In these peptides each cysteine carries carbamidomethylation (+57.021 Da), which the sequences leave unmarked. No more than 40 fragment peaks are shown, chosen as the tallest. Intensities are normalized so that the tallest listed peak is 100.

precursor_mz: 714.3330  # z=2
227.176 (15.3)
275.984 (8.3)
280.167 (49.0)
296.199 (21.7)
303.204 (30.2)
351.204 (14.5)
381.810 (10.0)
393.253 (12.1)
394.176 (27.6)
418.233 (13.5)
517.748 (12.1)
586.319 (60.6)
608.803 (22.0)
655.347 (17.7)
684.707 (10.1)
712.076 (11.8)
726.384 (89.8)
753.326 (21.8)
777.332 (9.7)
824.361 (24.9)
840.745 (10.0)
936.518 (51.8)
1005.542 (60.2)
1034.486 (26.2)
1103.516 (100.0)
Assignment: LIS[Phospho]PLAS[Phospho]PADGVK - almost certain, 99%
Taxon: Homo sapiens | Observed mass: 1426.651 Da
Assignments: 1103.52 is y11-H3PO4 | 726.38 is y8-H3PO4 | 586.32 is y6 | 936.52 is y10-H3PO4 | 303.20 is y3 | 394.18 is b3 | 1034.49 is y10 | 824.36 is y8 | 608.80 is y12-H3PO4 2+ | 753.33 is y7 | 296.20 is b3-H3PO4 | 655.35 is y7-H3PO4 | 227.18 is b2 | 418.23 is y4 | 393.25 is b4-H3PO4 | 517.75 is y10 2+

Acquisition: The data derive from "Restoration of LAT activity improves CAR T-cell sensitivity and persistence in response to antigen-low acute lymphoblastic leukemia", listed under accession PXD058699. The sample under study is from Homo sapiens. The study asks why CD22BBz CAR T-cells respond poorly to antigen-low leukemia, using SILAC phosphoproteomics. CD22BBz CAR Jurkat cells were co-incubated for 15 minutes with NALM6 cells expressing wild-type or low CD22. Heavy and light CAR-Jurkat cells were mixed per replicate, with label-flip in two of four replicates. Digestion was done with trypsin. Instrument for these spectra: Q Exactive HF-X. Processing: isotope clusters collapsed and converted to charge 1; other peaks left as measured.